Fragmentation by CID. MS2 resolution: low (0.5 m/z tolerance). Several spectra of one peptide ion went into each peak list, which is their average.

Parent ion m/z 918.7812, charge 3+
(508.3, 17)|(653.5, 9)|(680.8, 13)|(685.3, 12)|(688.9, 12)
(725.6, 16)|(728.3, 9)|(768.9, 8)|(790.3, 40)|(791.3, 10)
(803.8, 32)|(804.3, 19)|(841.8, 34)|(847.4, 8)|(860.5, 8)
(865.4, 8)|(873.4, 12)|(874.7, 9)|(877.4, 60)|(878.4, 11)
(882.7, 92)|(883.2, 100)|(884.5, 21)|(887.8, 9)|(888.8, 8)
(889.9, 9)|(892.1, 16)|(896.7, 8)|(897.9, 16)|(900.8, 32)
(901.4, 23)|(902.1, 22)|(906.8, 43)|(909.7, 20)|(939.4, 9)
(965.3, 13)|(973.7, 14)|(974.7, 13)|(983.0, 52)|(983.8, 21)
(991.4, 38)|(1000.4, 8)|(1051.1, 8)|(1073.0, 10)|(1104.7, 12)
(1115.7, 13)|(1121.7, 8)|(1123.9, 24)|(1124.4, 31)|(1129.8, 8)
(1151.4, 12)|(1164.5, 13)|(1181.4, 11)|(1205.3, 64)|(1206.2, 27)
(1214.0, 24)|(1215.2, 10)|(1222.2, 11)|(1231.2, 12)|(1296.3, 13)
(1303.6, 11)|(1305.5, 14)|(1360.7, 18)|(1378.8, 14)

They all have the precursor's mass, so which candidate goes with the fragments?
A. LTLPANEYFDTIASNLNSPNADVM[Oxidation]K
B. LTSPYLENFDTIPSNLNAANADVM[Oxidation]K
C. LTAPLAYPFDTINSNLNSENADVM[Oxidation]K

Answer: A (LTLPANEYFDTIASNLNSPNADVM[Oxidation]K).

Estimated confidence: 0.99
Matched peaks: b(16)²⁺ = 882.7 | y(8) = 877.4 | b(18)²⁺ = 983.0 | y(7) = 790.3 | y(9) = 991.4 | b(21)²⁺ = 1124.4 | y(22)²⁺ = 1214.0 | b(8)-H2O = 884.5 | y(4) = 508.3 | b(13)²⁺ = 725.6 | y(12) = 1305.5 | b(10) = 1164.5 | y(13)²⁺ = 688.9 | b(23)²⁺ = 1231.2 | b(16)-H2O²⁺ = 873.4 | y(8) 13C = 878.4 | b(23)-H2O²⁺ = 1222.2 | y(19)²⁺ = 1073.0 | y(7) 13C = 791.3 | y(12)²⁺ = 653.5 | b(17)²⁺ = 939.4 | y(18)-NH3²⁺ = 1000.4 | b(14)²⁺ = 768.9 | y(20)²⁺ = 1129.8